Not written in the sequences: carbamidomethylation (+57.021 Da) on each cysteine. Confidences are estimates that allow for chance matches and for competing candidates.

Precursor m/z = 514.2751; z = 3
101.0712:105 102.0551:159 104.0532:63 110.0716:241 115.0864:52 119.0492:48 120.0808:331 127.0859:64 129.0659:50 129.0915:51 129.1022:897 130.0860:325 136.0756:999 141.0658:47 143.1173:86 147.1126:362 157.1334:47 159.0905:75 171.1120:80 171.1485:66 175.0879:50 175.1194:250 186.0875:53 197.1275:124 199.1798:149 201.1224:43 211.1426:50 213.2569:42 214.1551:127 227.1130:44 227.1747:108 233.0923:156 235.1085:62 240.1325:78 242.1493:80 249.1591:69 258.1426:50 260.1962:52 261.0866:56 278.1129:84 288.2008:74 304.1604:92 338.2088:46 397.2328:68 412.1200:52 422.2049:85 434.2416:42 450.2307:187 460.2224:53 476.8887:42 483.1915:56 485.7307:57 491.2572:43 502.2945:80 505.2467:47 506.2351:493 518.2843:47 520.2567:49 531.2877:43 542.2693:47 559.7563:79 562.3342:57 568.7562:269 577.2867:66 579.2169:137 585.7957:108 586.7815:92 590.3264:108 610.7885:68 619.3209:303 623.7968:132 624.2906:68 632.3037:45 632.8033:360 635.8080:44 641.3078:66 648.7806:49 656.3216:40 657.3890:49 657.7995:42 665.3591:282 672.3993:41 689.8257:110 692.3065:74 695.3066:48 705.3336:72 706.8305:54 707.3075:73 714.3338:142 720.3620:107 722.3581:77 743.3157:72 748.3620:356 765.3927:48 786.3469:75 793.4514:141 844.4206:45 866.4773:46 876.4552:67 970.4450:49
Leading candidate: SRFDLEKYNQLK
Certainty: secure, 99%
Modifications: none | Formula: C69H109N19O21 | Calculated mass: 1539.8045 Da | Precursor mass error: -0.7 ppm | Matched intensity: 49% | Backbone bonds with an ion: 8 of 11 | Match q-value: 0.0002 | Measured neutral mass: 1539.803 Da
Labelled peaks: imm. Q at 101.07, imm. E at 102.06, imm. F at 120.08, y1-H2O+ at 129.10, y1-NH3+ at 130.09, imm. Y at 136.08, y1+ at 147.11, b2-NH3+ at 227.11, y2+ at 260.20, y6++ at 397.23, y4+ at 502.29, b4+ at 506.24, b8++ at 520.26, b9++ at 577.29, b5+ at 619.32, b10-H2O++ at 632.30, b10-NH3++ at 632.80, b10++ at 641.31, y5+ at 665.36, a6+ at 720.36, b6+ at 748.36, y6+ at 793.45, b7+ at 876.46

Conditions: The sample was taken from Mus musculus. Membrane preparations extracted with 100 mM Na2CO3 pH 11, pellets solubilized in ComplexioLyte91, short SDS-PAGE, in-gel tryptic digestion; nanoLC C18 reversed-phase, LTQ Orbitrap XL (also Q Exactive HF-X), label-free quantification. Sample details: genotype: wild type; material: intestine; extract: integral membrane fraction (carbonate-extracted); time: adult. The digesting enzyme was trypsin.